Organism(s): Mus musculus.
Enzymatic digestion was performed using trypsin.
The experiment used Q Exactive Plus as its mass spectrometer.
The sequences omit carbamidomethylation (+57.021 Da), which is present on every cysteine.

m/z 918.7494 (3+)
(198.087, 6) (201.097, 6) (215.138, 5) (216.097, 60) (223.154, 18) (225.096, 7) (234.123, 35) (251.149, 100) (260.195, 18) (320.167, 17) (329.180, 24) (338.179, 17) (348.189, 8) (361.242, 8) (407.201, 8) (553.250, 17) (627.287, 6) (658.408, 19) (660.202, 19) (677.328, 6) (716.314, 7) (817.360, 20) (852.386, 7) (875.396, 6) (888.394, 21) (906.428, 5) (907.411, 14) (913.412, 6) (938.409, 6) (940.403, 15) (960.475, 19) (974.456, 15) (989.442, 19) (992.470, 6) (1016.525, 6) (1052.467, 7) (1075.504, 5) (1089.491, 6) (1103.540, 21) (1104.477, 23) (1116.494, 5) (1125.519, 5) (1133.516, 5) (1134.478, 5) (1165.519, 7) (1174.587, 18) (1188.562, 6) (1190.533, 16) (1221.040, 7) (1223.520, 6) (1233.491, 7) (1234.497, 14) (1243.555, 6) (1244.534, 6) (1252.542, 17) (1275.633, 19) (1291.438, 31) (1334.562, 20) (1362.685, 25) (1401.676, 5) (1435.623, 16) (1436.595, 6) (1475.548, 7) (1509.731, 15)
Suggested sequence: LHSSPQMAAQHNM[Dioxidation]VDDGSGGVEIWR, probability 35%
Fragment ions:
223.154 a2
251.149 b2
320.167 b3-H2O
338.179 b3
407.201 b4-H2O
627.287 internal PQMAAQ
852.386 y15 2+
906.428 b9-NH3
907.411 y16-H2O 2+
960.475 y9
1075.504 y10
1165.519 y21 2+
1188.562 b11
1190.533 y11
1243.555 y23-H2O 2+
1252.542 y23 2+
1435.623 y13-NH3